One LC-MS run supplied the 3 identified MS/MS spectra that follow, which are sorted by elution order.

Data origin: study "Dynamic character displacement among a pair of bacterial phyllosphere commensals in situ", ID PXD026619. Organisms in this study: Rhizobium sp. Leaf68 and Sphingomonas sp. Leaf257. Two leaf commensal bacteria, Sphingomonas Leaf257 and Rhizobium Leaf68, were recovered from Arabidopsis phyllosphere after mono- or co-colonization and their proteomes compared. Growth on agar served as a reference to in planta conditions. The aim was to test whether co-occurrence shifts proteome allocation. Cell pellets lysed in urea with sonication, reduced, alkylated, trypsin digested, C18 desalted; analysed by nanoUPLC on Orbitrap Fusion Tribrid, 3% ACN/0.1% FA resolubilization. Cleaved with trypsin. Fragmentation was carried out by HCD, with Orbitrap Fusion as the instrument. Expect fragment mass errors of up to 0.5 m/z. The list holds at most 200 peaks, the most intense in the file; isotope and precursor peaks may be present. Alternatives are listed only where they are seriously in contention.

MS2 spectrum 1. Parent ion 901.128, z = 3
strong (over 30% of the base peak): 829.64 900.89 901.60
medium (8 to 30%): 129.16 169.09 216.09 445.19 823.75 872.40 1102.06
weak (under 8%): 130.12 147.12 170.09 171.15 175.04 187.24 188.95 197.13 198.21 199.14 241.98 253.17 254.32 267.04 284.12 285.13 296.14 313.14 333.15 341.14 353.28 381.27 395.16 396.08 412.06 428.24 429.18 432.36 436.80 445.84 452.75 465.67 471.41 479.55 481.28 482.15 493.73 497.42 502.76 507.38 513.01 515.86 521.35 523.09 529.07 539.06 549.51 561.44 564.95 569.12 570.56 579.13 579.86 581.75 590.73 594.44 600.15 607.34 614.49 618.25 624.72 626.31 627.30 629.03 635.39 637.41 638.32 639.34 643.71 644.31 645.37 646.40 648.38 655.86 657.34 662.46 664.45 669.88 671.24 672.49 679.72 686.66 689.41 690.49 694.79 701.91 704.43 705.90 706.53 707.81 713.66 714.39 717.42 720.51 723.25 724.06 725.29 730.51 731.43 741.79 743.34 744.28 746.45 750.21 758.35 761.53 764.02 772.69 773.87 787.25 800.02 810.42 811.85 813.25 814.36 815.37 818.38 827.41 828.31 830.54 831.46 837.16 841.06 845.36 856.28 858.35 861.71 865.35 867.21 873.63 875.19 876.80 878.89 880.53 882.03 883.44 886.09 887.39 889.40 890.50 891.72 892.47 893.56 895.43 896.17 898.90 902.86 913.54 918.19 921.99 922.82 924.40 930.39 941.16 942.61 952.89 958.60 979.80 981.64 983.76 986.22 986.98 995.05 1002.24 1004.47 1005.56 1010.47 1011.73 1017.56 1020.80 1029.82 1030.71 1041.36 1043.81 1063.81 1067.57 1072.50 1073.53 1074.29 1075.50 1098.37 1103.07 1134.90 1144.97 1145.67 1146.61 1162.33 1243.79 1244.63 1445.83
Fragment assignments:
y1+ +K: 147.12
y3+ +GE: 333.15
y4+ +V: 432.36
y6+ +RE: 717.42
y8+ +GD: 889.40
y8++: 445.19
y9+ +N(deam): 1004.47
y10+ +A: 1075.50
y12++ +IS: 638.32
y16++: 837.16
y18++ +VA: 921.99
y21++ +SSE: 1073.53
y22++ +G: 1102.06
y23++ +S: 1145.67
y25++ +PV: 1243.79
y25+++: 829.64
b2+ +SK: 216.09
b14++: 657.34
y1-H2O+: 129.16
y25-H2O+++ or y25-NH3+++: 823.75
y8+ iso1: 890.50
y9+ iso1: 1005.56
Match: SKPVSGSSEVAQVGIISAN(deam)GDREVGEK (confidence 98%)

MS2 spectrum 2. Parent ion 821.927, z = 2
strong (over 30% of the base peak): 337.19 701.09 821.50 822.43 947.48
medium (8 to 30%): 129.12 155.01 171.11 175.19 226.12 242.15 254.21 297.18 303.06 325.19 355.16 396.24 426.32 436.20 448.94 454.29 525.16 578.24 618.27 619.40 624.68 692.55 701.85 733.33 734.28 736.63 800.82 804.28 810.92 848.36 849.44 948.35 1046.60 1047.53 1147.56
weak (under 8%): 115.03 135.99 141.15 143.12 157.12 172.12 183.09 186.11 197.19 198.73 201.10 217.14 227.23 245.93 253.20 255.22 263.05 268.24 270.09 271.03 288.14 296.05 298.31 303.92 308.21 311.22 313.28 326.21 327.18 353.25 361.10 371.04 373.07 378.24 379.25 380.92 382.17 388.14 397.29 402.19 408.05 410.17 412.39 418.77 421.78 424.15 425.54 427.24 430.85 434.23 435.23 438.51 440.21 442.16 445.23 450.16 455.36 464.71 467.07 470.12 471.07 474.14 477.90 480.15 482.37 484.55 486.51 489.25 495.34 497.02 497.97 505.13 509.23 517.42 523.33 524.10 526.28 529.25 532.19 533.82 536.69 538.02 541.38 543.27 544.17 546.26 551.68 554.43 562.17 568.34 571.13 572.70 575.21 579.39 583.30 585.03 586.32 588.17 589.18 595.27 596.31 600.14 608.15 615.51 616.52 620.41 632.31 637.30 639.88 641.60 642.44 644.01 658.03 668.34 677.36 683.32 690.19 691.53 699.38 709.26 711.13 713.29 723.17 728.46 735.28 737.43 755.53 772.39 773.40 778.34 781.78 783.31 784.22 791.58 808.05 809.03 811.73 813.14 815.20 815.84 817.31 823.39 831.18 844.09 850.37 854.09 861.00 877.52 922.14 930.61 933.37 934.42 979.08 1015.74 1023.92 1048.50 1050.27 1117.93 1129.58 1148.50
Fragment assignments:
y1+ +R: 175.19
y3+ +AD: 361.10
y6+ +GSL: 618.27
y7+ +D: 733.33
y8+ +D: 848.36
y9+ +V: 947.48
y10+ +V: 1046.60
y11+ +T: 1147.56
y14++ +PGV: 701.09
y15++ +A: 736.63
b2+ +VA: 171.11
b3+ +A: 242.15
b5+ +PG: 396.24
b6+ +V: 495.34
y11-H2O+: 1129.58
b5-H2O+: 378.24
a2+: 143.12
a4+: 311.22
a7+: 568.34
b5+ iso1: 397.29
y6+ iso1: 619.40
y9+ iso1: 948.35
y10+ iso1: 1047.53
y11+ iso1: 1148.50
Match: VAAPGVTVVDDGSLADR via the M+1 peak (confidence 99%)

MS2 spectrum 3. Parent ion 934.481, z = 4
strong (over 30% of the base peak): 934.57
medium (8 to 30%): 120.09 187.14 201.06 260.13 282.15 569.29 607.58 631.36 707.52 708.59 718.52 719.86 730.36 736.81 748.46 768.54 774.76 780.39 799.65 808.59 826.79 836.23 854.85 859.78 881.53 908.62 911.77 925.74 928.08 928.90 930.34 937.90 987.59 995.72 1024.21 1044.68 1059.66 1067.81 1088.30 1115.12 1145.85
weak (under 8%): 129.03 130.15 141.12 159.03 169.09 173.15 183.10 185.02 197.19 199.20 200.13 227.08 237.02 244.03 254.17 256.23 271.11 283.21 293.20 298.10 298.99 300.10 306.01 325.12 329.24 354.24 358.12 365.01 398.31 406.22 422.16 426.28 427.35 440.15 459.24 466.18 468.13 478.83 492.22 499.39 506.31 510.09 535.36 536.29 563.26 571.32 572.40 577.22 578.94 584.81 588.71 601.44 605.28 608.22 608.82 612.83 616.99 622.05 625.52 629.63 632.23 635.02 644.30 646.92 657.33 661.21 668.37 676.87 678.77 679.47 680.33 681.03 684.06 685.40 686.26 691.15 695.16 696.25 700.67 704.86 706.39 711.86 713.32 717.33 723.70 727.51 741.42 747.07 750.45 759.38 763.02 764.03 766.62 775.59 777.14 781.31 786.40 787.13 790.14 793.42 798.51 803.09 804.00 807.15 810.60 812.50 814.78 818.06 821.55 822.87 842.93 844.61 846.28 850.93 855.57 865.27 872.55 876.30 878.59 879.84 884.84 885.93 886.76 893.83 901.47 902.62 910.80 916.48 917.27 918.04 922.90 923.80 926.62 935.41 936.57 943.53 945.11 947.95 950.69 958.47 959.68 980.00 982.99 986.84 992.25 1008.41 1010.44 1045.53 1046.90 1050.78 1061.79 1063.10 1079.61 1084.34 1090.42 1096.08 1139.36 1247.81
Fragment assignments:
y2+ +LK: 260.13
y5+ +GHD: 569.29
y6+ +H: 706.39
y12++: 708.59
y18++: 995.72
y19++ +G: 1024.21
y20++ +A: 1059.66
y21++ +G: 1088.30
y33+++: 1145.85
b2+ +VT: 201.06
b3+ +V: 300.10
b6+ +PAH: 605.28
b9+ +PVD: 916.48
b10+ +K: 1044.68
b15++: 780.39
b21+++: 707.52
b22++ +A: 1096.08
a2+: 173.15
Imm-F: 120.09
b10+ iso1: 1045.53
Match: VTVPAHPVDKVVDTTGAGDLFAAGFLYGQTHGHDLK via the M+1 peak (confidence 99%)